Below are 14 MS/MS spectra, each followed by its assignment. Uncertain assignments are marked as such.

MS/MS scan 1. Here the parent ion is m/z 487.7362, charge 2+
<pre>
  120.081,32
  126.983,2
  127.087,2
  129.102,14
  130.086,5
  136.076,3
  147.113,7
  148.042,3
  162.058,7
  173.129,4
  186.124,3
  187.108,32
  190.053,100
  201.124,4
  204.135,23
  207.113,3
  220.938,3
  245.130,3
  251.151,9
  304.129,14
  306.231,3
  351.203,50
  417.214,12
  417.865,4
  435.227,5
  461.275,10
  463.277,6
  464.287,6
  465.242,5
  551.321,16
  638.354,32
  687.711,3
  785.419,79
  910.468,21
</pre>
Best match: (+42.01)-M(+15.99)FSSIFGK (high)
Calculated monoisotopic mass: 973.4579 Da; Bond coverage: 7 of 7; Residues whose order the peaks leave open: none
Peak assignments: 147.11 -> y1 +K | 204.14 -> y2 +G | 351.20 -> y3 +F | 464.29 -> y4 +I | 551.32 -> y5 +S | 638.35 -> y6 +S | 785.42 -> y7 +F | 190.05 -> b1 +(+42.01)-M(+15.99) | 129.10 -> y1-H2O | 130.09 -> y1-NH3 | 186.12 -> y2-H2O | 187.11 -> y2-NH3 | 162.06 -> a1 | 173.13 -> internal SI-CO | 201.12 -> internal SI | 435.23 -> internal FSSI | 120.08 -> immonium F

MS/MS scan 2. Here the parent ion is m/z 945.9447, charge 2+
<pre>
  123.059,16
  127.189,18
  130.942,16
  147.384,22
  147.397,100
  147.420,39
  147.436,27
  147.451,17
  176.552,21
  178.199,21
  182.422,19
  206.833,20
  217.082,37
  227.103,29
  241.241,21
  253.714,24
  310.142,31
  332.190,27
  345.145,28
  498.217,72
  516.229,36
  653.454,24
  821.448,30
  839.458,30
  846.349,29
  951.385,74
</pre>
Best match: SPETTPILTPTESSSQES (low)
Peak assignments: 951.39 -> y9 | 516.23 -> b5 | 839.46 -> b8 +PIL | 217.08 -> y2-H2O | 345.15 -> y3-H2O | 498.22 -> b5-H2O | 821.45 -> b8-H2O

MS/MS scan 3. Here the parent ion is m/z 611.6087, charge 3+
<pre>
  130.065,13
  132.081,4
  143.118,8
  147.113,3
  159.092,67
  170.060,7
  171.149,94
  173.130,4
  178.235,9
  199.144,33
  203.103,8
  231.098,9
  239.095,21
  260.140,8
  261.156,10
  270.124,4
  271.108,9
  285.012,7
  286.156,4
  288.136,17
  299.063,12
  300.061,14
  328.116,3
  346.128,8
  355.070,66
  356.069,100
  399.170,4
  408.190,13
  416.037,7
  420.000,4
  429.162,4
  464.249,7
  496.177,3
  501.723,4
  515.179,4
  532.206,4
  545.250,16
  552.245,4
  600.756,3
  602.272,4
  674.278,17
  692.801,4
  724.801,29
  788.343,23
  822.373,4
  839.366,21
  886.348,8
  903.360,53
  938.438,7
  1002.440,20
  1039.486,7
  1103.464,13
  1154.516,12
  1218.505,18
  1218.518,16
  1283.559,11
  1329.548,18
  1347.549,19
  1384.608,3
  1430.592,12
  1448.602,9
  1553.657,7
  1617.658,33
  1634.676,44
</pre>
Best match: VVWTEDTVDNEHM(+15.99)NK (high)
Calculated monoisotopic mass: 1831.8047 Da; Bond coverage: 12 of 14; Residues whose order the peaks leave open: N10-E11
Peak assignments: 147.11 -> y1 +K | 261.16 -> y2 +N | 408.19 -> y3 +M(+15.99) | 545.25 -> y4 +H | 788.34 -> y6 +NE | 903.36 -> y7 +D | 1002.44 -> y8 +V | 501.72 -> y8²⁺ | 552.25 -> y9²⁺ +T | 1218.51 -> y10 +D | 1347.55 -> y11 +E | 674.28 -> y11²⁺ | 1448.60 -> y12 +T | 724.80 -> y12²⁺ | 1634.68 -> y13 +W | 199.14 -> b2 +VV | 839.37 -> y7-CH4SO | 938.44 -> y8-CH4SO | 1039.49 -> y9-CH4SO | 600.76 -> y10-H2O²⁺ | 1283.56 -> y11-CH4SO | 1329.55 -> y11-H2O | 1384.61 -> y12-CH4SO | 1430.59 -> y12-H2O | 692.80 -> y12-CH4SO²⁺ | 1617.66 -> y13-NH3 | 171.15 -> a2 | 203.10 -> internal TE-CO | 231.10 -> internal TE | 260.14 -> internal WT-CO | 270.12 -> internal WT-H2O | 286.16 -> internal VW | 288.14 -> internal WT | 328.12 -> internal TED-H2O | 346.13 -> internal TED | 496.18 -> internal DNEH | 532.21 -> internal WTED | 159.09 -> immonium W

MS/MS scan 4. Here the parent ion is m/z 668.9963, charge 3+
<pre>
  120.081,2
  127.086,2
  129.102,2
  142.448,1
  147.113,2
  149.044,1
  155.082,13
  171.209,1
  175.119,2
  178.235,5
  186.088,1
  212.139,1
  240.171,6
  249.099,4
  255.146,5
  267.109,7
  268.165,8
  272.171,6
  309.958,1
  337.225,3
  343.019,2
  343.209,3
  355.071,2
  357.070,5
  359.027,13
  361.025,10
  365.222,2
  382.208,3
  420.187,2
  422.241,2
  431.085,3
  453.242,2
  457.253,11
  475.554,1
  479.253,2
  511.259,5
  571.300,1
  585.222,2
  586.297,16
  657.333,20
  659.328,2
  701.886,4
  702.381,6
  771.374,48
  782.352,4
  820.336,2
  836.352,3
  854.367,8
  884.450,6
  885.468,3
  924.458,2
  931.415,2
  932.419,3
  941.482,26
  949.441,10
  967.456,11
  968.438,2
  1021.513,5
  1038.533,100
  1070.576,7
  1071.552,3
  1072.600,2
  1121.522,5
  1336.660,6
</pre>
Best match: GSTGDQGPPGLPGINAENAPR (high)
Calculated monoisotopic mass: 2003.9661 Da; Bond coverage: 12 of 20; Residues whose order the peaks leave open: G1-G7, P8-G10
Peak assignments: 175.12 -> y1 +R | 272.17 -> y2 +P | 343.21 -> y3 +A | 457.25 -> y4 +N | 586.30 -> y5 +E | 657.33 -> y6 +A | 771.37 -> y7 +N | 884.45 -> y8 +I | 941.48 -> y9 +G | 1038.53 -> y10 +P | 701.89 -> y14²⁺ | 854.37 -> b10 | 967.46 -> b11 +L | 1121.52 -> b13 +PG | 255.15 -> y2-NH3 | 924.46 -> y9-NH3 | 1021.51 -> y10-NH3 | 511.26 -> y10-NH3²⁺ | 585.22 -> b7-H2O | 836.35 -> b10-H2O | 949.44 -> b11-H2O | 127.09 -> internal GP-CO | 155.08 -> internal GP | 186.09 -> internal QG | 268.17 -> internal PGL | 365.22 -> internal PPGL | 382.21 -> internal PGIN | 422.24 -> internal PGLPG | 702.38 -> y14²⁺+i

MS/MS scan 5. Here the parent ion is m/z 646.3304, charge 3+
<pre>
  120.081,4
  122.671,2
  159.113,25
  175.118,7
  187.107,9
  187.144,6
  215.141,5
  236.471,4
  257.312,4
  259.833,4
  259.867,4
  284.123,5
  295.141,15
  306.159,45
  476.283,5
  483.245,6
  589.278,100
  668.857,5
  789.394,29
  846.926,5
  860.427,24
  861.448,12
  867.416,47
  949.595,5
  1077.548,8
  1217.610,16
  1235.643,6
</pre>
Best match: SVFMHPPAPIASLPADMR (fairly high)
Calculated monoisotopic mass: 1935.9699 Da; Bond coverage: 7 of 17; Residues whose order the peaks leave open: S1-V2, F3-A8, P9-I10, S12-L13, P14-D16
Peak assignments: 175.12 -> y1 +R | 306.16 -> y2 +M | 589.28 -> y5 +PAD | 295.14 -> y5²⁺ | 789.39 -> y7 +SL | 860.43 -> y8 +A | 187.11 -> b2 +SV | 867.42 -> b8 | 1077.55 -> b10 +PI | 1217.61 -> b12-H2O | 159.11 -> a2 | 284.12 -> internal PAD | 476.28 -> internal PPAPI | 120.08 -> immonium F

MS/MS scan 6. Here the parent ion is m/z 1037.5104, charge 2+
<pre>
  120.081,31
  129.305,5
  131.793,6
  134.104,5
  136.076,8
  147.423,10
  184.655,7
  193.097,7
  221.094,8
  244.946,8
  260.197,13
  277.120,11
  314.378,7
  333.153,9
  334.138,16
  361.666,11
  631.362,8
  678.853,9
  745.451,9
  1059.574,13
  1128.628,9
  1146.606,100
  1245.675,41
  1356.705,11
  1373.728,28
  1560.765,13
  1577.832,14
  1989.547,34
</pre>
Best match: GYFEGFQVSADNKLEEIK (fairly high)
Calculated monoisotopic mass: 2073.0055 Da; Bond coverage: 8 of 17; Residues whose order the peaks leave open: G1-Y2, F3-E4, G5-F6, A10-K13, L14-E16, I17-K18
Peak assignments: 260.20 -> y2 +IK | 631.36 -> y5 +LEE | 1059.57 -> y9 | 1146.61 -> y10 +S | 1245.68 -> y11 +V | 1373.73 -> y12 +Q | 1577.83 -> y14 +GF | 221.09 -> b2 +GY | 1356.71 -> y12-NH3 | 678.85 -> y12-NH3²⁺ | 193.10 -> a2 | 277.12 -> internal FE | 120.08 -> immonium F | 136.08 -> immonium Y

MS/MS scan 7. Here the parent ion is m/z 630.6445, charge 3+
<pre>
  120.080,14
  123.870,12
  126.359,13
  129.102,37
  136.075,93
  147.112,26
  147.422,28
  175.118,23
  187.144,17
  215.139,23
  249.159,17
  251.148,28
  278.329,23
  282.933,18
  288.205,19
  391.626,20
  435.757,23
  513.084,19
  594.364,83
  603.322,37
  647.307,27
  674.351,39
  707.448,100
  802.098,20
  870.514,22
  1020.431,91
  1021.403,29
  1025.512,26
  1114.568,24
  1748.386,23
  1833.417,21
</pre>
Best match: M(+15.99)KEELEDEYLATFKK (fairly high)
Calculated monoisotopic mass: 1888.9128 Da; Bond coverage: 6 of 14; Residues whose order the peaks leave open: M1-L5, D7-E8, A11-K14
Peak assignments: 147.11 -> y1 +K | 594.36 -> y5 | 707.45 -> y6 +L | 870.51 -> y7 +Y | 435.76 -> y7²⁺ | 1114.57 -> y9 +DE | 647.31 -> b5 | 1020.43 -> b8 +EDE | 129.10 -> y1-H2O | 120.08 -> immonium F | 136.08 -> immonium Y

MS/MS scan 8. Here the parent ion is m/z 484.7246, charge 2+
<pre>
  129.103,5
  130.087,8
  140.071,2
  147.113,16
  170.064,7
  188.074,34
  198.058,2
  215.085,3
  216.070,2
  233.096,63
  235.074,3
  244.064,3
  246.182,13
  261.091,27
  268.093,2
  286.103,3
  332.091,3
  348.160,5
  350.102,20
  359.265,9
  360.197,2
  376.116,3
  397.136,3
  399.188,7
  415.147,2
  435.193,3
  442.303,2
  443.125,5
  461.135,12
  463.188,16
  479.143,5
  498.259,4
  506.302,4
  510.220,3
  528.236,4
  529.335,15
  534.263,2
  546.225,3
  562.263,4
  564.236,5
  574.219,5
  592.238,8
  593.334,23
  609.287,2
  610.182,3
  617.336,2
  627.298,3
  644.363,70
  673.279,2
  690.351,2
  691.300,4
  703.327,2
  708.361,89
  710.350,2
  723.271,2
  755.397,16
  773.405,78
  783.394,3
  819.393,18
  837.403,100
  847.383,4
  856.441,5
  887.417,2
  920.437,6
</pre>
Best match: MEDSM(+15.99)LVK (high)
Calculated monoisotopic mass: 967.4355 Da; Bond coverage: 7 of 7; Residues whose order the peaks leave open: none
Peak assignments: 147.11 -> y1 +K | 246.18 -> y2 +V | 359.27 -> y3 +L | 506.30 -> y4 +M(+15.99) | 593.33 -> y5 +S | 708.36 -> y6 +D | 837.40 -> y7 +E | 261.09 -> b2 +ME | 376.12 -> b3 +D | 610.18 -> b5 +SM(+15.99) | 723.27 -> b6 +L | 129.10 -> y1-H2O | 130.09 -> y1-NH3 | 442.30 -> y4-CH4SO | 529.34 -> y5-CH4SO | 644.36 -> y6-CH4SO | 690.35 -> y6-H2O | 773.41 -> y7-CH4SO | 819.39 -> y7-H2O | 233.10 -> a2 | 235.07 -> internal SM(+15.99) | 332.09 -> internal DSM(+15.99)-H2O | 348.16 -> internal SM(+15.99)L | 350.10 -> internal DSM(+15.99) | 360.20 -> internal M(+15.99)LV | 463.19 -> internal DSM(+15.99)L | 479.14 -> internal EDSM(+15.99)

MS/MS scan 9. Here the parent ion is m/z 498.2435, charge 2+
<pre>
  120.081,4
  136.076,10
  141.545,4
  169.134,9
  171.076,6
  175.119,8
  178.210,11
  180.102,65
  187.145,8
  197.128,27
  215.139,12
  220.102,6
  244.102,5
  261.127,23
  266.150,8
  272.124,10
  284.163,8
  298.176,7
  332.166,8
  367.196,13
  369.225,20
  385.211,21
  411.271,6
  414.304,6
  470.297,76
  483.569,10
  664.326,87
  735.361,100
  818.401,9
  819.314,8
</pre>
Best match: LM(+15.99)APFNMR (fairly high)
Calculated monoisotopic mass: 994.4728 Da; Bond coverage: 3 of 7; Residues whose order the peaks leave open: L1-M2, P4-M7
Peak assignments: 175.12 -> y1 +R | 664.33 -> y5 | 735.36 -> y6 +A | 261.13 -> b2 +LM(+15.99) | 332.17 -> b3 +A | 818.40 -> y7-CH4SO | 197.13 -> b2-CH4SO | 120.08 -> immonium F

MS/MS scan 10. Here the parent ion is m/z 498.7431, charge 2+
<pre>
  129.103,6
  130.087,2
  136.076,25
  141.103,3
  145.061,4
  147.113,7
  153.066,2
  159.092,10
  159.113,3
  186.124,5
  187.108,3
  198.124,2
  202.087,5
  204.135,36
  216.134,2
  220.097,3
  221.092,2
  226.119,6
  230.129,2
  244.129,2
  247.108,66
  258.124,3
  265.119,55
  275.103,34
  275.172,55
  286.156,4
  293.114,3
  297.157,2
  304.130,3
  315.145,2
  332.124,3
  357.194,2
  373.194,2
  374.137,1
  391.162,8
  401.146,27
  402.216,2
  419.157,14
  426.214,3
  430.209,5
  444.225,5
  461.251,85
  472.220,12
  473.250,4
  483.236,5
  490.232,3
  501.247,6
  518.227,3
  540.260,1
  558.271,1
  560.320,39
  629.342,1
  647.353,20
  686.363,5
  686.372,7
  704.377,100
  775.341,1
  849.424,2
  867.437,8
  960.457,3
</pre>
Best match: EYGSVWAGK (high)
Calculated monoisotopic mass: 995.4712 Da; Bond coverage: 8 of 8; Residues whose order the peaks leave open: none
Peak assignments: 147.11 -> y1 +K | 204.14 -> y2 +G | 275.17 -> y3 +A | 461.25 -> y4 +W | 560.32 -> y5 +V | 647.35 -> y6 +S | 704.38 -> y7 +G | 867.44 -> y8 +Y | 293.11 -> b2 +EY | 129.10 -> y1-H2O | 130.09 -> y1-NH3 | 186.12 -> y2-H2O | 187.11 -> y2-NH3 | 444.23 -> y4-NH3 | 629.34 -> y6-H2O | 686.36 -> y7-H2O | 849.42 -> y8-H2O | 275.10 -> b2-H2O | 332.12 -> b3-H2O | 419.16 -> b4-H2O | 518.23 -> b5-H2O | 775.34 -> b7-H2O | 265.12 -> a2 | 490.23 -> prec-NH3²⁺ | 145.06 -> internal GS | 221.09 -> internal YG | 226.12 -> internal GSV-H2O | 230.13 -> internal WA-CO | 244.13 -> internal GSV | 258.12 -> internal WA | 286.16 -> internal VW | 315.15 -> internal WAG | 357.19 -> internal VWA | 430.21 -> internal GSVW | 136.08 -> immonium Y | 159.09 -> immonium W

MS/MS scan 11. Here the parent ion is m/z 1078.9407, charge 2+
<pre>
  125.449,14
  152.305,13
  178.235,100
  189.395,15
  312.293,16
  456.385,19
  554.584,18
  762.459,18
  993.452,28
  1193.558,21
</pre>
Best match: (+42.01)-MQSDDEDTSLHSC(+57.02)FDSLK (low)
Peak assignments: 993.45 -> y8 | 1193.56 -> y10 +SL

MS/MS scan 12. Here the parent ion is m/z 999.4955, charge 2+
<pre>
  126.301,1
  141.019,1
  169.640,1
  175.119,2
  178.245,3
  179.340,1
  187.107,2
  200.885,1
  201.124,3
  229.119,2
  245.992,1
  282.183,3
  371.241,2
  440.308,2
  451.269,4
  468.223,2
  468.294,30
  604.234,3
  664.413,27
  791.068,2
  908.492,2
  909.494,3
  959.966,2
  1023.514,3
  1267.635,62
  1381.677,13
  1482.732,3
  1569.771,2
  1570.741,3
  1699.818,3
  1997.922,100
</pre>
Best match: LSVESTNPFDEDPVPPVR (high)
Calculated monoisotopic mass: 1996.9742 Da; Bond coverage: 11 of 17; Residues whose order the peaks leave open: L1-S2, V3-E4, P8-F9, E11-D12, P13-V14, P16-V17
Peak assignments: 175.12 -> y1 +R | 371.24 -> y3 +PV | 468.29 -> y4 +P | 664.41 -> y6 +PV | 908.49 -> y8 +ED | 1023.51 -> y9 +D | 1267.64 -> y11 +PF | 1381.68 -> y12 +N | 1482.73 -> y13 +T | 1569.77 -> y14 +S | 201.12 -> b2 +LS | 451.27 -> y4-NH3 | 282.18 -> b3-H2O | 187.11 -> internal SV | 229.12 -> internal VE

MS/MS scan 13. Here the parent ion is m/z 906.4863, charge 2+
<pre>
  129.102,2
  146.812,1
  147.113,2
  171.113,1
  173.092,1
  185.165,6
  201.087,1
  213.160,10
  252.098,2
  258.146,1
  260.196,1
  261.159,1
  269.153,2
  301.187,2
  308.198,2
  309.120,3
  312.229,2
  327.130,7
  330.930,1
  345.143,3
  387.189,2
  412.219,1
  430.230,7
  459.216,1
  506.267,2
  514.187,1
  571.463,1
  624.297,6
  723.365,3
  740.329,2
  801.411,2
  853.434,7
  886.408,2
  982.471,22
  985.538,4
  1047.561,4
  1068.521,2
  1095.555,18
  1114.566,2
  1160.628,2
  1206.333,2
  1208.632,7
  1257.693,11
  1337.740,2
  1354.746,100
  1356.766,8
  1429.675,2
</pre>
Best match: EASGLPPLSEDTIEIIK (high)
Calculated monoisotopic mass: 1810.9564 Da; Bond coverage: 8 of 16; Residues whose order the peaks leave open: E1-A2, S3-G4, S9-I15
Peak assignments: 147.11 -> y1 +K | 260.20 -> y2 +I | 1047.56 -> y9 | 1160.63 -> y10 +L | 1257.69 -> y11 +P | 1354.75 -> y12 +P | 201.09 -> b2 +EA | 345.14 -> b4 +SG | 129.10 -> y1-H2O | 1337.74 -> y12-NH3 | 327.13 -> b4-H2O | 173.09 -> a2 | 171.11 -> internal GL | 258.15 -> internal SGL | 308.20 -> internal LPP

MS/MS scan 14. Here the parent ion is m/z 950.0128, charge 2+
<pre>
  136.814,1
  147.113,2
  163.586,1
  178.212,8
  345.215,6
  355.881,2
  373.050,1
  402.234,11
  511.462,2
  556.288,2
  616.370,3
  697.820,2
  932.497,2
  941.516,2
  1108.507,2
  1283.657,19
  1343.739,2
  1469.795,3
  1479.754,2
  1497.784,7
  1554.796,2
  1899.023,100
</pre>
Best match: ANVDRPSITTIDLTGPTK (fairly high)
Calculated monoisotopic mass: 1898.0109 Da; Bond coverage: 5 of 17; Residues whose order the peaks leave open: A1-R5, P6-D12, L13-T14, P16-T17
Peak assignments: 147.11 -> y1 +K | 345.22 -> y3 +PT | 402.23 -> y4 +G | 616.37 -> y6 +LT | 1343.74 -> y13 | 556.29 -> b5 | 1283.66 -> b12 | 1497.78 -> b14 +LT | 1554.80 -> b15 +G | 1479.75 -> b14-H2O | 1469.80 -> a14 | 941.52 -> prec-NH3²⁺ | 1899.02 -> prec

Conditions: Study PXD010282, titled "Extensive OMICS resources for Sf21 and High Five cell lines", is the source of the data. The study covers Spodoptera frugiperda and Trichoplusia ni. Proteolysis: trypsin. The peak lists were processed by MaxQuant, which moves fragments of known charge to their 1+ m/z.